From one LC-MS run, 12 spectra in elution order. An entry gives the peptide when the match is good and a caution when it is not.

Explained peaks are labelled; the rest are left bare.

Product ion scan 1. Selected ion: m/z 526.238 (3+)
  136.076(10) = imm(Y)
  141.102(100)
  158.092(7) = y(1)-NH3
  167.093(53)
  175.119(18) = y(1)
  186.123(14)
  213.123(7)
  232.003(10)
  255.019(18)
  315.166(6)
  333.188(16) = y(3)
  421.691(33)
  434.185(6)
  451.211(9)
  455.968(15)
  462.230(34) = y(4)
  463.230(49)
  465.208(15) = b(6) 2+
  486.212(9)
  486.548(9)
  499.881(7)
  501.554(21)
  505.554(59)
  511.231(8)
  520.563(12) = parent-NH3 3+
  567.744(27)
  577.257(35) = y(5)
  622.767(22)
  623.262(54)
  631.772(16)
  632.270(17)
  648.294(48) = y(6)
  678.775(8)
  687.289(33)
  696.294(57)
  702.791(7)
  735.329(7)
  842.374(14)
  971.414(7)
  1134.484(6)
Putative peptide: K[Glutaryl]EQYEHADEASR - less likely, 35%

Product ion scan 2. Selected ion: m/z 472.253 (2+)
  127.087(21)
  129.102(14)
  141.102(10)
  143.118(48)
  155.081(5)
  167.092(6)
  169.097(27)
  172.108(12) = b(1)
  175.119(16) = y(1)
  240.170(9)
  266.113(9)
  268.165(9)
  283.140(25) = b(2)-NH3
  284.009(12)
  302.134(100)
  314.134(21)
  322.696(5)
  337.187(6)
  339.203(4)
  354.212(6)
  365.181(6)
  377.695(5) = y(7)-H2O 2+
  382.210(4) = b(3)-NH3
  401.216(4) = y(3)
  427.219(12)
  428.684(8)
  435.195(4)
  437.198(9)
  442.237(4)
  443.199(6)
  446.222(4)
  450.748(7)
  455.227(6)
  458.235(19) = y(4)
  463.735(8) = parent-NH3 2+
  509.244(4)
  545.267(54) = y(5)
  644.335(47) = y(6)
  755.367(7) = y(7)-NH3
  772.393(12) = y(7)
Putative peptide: [Carbamyl]-KQVSGPER - highly likely, 90%
Formula: C38H66N14O14
Theoretical neutral mass: 942.4883 Da
Organism: Homo sapiens
Order not fixed by the main ion series: P6-E7

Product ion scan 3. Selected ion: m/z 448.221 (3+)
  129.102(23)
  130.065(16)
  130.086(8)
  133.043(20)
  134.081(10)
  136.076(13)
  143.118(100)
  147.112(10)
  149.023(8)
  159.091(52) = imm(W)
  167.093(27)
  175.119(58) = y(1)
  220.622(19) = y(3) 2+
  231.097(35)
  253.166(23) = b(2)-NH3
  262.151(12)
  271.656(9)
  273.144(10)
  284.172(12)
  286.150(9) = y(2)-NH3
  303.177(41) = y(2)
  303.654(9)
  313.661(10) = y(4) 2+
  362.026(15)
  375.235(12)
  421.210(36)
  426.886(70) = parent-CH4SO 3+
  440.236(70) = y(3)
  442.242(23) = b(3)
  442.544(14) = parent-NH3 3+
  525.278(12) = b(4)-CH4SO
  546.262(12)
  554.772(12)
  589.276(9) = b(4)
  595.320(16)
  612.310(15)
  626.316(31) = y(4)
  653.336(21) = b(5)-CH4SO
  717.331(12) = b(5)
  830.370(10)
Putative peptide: IRD[Carbamidomethyl]M[Oxidation]QWHQR - about even, 50% or [Carbamidomethyl]-IRDM[Oxidation]QWHQR - less likely, 25%

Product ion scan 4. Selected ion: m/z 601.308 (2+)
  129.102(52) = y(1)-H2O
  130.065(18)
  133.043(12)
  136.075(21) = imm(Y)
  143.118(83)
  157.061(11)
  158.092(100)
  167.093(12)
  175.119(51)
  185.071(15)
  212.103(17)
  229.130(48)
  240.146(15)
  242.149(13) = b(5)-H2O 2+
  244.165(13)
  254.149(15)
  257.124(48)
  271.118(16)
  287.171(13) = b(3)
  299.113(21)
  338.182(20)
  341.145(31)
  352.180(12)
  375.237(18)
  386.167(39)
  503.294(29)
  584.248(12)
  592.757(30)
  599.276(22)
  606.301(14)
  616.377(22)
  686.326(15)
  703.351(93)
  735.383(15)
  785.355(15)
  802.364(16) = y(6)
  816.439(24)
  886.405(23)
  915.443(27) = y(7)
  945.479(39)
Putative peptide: GTKITFYEDK - less likely, 30%

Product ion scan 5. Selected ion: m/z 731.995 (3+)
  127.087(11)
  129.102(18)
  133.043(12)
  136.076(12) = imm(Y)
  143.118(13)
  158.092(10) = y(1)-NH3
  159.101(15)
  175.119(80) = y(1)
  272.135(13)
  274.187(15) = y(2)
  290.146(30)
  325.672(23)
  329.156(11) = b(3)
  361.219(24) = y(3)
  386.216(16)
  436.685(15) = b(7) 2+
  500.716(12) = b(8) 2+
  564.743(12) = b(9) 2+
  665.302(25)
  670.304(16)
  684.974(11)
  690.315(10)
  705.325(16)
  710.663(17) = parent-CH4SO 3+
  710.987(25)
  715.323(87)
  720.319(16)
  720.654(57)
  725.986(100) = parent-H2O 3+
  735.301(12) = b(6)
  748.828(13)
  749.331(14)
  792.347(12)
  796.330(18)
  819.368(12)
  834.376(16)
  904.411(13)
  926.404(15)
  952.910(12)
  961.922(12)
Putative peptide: RGDYAD[Carbamidomethyl]HQQWM[Oxidation]GLSDSVR - less likely, 25%

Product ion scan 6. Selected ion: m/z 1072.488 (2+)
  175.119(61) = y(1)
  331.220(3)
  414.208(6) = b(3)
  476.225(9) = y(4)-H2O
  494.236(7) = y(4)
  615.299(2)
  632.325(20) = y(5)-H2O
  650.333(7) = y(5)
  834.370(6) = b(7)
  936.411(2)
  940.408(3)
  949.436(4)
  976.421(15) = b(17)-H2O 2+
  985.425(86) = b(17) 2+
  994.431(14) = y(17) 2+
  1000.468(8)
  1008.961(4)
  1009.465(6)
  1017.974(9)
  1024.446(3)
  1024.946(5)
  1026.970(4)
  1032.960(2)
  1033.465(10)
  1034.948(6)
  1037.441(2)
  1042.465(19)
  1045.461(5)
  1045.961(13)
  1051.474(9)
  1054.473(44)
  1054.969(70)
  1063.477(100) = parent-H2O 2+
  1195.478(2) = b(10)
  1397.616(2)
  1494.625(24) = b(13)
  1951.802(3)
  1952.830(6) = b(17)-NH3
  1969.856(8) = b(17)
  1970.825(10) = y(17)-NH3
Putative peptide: RAE[Carbamidomethyl]FSGEC[Carbamidomethyl]SNLADRGFDR - less likely, 30% or [Carbamidomethyl]-RAEFSGEC[Carbamidomethyl]SNLADRGFDR - less likely, 5%

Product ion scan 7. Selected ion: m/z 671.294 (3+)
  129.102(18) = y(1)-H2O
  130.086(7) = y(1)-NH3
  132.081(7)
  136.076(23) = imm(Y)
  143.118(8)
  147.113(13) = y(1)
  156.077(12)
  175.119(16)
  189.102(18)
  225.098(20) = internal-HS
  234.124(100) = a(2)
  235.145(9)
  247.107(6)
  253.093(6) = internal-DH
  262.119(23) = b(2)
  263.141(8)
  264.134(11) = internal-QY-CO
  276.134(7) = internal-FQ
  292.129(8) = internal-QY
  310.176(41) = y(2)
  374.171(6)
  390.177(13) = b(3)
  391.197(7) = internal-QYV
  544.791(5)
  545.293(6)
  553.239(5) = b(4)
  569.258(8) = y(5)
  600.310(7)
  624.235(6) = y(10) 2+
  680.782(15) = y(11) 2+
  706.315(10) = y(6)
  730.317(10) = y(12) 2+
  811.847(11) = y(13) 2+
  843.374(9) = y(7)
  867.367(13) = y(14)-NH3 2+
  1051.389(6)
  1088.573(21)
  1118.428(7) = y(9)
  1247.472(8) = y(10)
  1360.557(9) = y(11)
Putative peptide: [Carbamidomethyl]-GFQYVLEC[Carbamidomethyl]DHHSGDYK - more likely than not, 70%

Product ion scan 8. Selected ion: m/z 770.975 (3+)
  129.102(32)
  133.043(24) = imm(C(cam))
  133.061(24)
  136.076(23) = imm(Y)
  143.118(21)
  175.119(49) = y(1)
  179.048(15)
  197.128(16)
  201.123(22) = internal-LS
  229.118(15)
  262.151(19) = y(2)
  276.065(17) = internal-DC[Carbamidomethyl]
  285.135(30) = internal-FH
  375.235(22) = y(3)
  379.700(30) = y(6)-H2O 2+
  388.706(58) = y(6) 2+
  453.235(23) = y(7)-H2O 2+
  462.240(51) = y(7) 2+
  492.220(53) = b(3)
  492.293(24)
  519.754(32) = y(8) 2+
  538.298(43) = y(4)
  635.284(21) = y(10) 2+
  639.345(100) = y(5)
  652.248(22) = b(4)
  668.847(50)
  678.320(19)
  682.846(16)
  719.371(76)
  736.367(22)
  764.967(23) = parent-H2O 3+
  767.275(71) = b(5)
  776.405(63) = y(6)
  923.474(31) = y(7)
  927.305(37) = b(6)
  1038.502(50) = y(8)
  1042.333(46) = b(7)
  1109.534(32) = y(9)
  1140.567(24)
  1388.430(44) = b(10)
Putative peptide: [Carbamidomethyl]-RYDC[Carbamidomethyl]DC[Carbamidomethyl]DC[Carbamidomethyl]ADFHTYLSR - more likely than not, 65% or RYD[Carbamidomethyl]C[Carbamidomethyl]DC[Carbamidomethyl]DC[Carbamidomethyl]ADFHTYLSR - less likely, 5%

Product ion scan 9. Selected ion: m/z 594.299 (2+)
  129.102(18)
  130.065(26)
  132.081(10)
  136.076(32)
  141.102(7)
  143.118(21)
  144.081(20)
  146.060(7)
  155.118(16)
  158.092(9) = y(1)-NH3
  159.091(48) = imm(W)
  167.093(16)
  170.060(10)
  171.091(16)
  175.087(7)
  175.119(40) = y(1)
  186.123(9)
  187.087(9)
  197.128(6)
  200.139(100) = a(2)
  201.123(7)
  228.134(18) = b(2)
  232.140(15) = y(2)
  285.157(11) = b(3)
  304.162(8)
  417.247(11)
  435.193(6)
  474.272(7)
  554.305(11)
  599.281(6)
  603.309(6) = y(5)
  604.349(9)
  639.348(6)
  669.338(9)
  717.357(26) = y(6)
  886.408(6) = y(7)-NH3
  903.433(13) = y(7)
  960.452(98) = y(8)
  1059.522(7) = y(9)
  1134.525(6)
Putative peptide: [Carbamidomethyl]-AVGWNELEGR - highly likely, 85%
Formula: C51H78N16O17
Theoretical neutral mass: 1186.5731 Da
Organism: Homo sapiens
Order not fixed by the main ion series: E6-E8

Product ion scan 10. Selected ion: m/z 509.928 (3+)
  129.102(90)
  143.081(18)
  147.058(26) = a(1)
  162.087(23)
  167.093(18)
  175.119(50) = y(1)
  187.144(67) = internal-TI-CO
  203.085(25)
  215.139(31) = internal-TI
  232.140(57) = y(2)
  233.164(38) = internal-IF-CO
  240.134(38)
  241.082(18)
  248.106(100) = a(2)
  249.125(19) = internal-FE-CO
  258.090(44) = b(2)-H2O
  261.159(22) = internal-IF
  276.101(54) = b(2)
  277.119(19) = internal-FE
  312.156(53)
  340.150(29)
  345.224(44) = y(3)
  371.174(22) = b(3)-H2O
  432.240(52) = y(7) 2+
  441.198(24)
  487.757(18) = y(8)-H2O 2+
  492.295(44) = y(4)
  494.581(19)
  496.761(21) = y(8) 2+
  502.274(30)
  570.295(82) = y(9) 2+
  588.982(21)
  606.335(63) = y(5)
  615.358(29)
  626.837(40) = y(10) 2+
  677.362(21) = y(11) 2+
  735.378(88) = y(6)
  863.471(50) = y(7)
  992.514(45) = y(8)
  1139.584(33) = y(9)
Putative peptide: [Carbamyl]-MTIFEKENFIGR - highly likely, 85%
Formula: C68H106N18O20S
Theoretical neutral mass: 1526.7551 Da
Organism: Homo sapiens
Order not fixed by the main ion series: none

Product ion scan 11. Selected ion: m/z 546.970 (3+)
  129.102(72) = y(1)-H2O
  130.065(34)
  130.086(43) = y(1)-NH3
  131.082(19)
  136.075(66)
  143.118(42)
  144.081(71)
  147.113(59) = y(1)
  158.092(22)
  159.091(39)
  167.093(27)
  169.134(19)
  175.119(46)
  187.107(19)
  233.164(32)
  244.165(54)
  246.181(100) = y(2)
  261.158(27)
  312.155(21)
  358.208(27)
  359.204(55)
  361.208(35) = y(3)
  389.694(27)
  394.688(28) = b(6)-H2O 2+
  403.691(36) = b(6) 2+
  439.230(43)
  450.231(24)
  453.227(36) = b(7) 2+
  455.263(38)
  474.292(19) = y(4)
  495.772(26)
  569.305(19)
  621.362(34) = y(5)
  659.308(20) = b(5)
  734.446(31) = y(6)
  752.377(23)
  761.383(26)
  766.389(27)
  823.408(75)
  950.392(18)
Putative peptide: SDRDK[Carbamidomethyl]FVIFLDVK - less likely, 20% or SDRD[Carbamidomethyl]KFVIFLDVK - less likely, 20% or SD[Carbamidomethyl]RDKFVIFLDVK - less likely, 20% or [Carbamidomethyl]-SDRDKFVIFLDVK - less likely, 15%

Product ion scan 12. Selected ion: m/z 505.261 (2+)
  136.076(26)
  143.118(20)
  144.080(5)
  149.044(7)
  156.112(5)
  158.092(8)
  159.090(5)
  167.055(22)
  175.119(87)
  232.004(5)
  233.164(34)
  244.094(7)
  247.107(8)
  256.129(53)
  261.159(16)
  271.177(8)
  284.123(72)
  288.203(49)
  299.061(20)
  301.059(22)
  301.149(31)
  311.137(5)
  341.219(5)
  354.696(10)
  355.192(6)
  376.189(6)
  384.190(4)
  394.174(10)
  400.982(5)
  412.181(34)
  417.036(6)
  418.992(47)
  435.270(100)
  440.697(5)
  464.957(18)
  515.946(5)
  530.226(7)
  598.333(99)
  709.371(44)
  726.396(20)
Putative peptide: not identified

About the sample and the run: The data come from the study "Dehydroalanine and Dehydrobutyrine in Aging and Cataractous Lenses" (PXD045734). Species of origin: Homo sapiens. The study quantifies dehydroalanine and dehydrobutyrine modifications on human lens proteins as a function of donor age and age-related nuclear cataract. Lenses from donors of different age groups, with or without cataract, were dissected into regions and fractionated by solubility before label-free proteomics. The digesting enzyme was trypsin. Instrument: Q Exactive (fragmentation by HCD).